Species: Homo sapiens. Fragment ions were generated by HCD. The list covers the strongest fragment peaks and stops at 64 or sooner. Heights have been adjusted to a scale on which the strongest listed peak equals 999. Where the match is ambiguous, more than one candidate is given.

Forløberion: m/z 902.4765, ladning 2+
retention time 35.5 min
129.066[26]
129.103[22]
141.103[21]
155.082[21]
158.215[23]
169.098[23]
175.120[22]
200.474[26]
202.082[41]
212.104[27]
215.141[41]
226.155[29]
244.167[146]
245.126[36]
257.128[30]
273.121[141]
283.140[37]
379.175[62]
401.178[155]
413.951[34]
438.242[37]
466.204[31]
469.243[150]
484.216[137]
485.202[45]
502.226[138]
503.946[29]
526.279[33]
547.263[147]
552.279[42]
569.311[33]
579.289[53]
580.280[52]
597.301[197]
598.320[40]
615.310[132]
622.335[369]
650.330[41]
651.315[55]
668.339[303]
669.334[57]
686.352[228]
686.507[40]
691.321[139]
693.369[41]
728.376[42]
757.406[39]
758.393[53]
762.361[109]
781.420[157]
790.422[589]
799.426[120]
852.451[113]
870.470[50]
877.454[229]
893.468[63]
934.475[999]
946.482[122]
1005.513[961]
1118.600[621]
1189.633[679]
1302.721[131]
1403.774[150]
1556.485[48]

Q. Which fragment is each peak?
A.
934.475 → y10
1005.513 → y11
1189.633 → y13
1118.600 → y12
790.422 → y8
622.335 → y6
668.339 → b8-18
877.454 → y9
686.352 → b8
597.301 → b7-18
781.420 → b9-18
401.178 → b5
1403.774 → y15
547.263 → internal PAPSGH
244.167 → y2
273.121 → b4
502.226 → b6
484.216 → b6-18
615.310 → b7
1302.721 → y14
799.426 → b9
852.451 → b10-18
893.468 → precursor-18(2+)
379.175 → internal PSGH
870.470 → b10
485.202 → b6-17
202.082 → b3
215.141 → internal TL
693.369 → y7
757.406 → y16-18(2+)
438.242 → y4
245.126 → a4
226.155 → y2-18
129.066 → internal GA
169.098 → internal PA
129.103 → y1-18
141.103 → internal PA-28

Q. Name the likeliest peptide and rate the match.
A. SGGAQTLALAGSPAPSGHPK (99%)

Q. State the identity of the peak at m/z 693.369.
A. The identity of the m/z 693.369 peak is y7: the last 7 residues (APSGHPK), charge 1+.